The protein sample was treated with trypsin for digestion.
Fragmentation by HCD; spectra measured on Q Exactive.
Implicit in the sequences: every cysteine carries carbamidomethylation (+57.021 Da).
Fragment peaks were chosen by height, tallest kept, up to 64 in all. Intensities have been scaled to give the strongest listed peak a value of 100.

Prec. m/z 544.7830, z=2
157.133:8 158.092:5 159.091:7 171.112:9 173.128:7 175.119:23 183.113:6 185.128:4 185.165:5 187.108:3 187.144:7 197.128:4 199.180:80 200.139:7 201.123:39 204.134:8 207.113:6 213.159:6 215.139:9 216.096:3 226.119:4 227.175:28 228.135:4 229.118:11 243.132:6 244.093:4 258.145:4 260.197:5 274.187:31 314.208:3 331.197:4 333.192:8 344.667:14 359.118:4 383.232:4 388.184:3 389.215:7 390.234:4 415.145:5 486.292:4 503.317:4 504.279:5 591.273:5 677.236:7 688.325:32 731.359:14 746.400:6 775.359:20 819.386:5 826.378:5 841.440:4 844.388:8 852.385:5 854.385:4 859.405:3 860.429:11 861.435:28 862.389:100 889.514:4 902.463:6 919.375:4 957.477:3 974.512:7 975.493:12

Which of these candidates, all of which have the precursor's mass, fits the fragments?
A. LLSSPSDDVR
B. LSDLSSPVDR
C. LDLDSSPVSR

Answer: A, LLSSPSDDVR.

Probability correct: 99%
Assigned peaks:
y1 +R	175.119
y2 +V	274.187
y3 +D	389.215
y5 +SD	591.273
y6 +P	688.325
y6 2+	344.667
y7 +S	775.359
y7 2+	388.184
y8 +S	862.389
b2 +LL	227.175
b3 +S	314.208
y1-NH3	158.092
y8-H2O	844.388
b4-H2O	383.232
a2	199.180
int LS-CO	173.128
int LS-H2O	183.113
int LS	201.123
int PSDD	415.145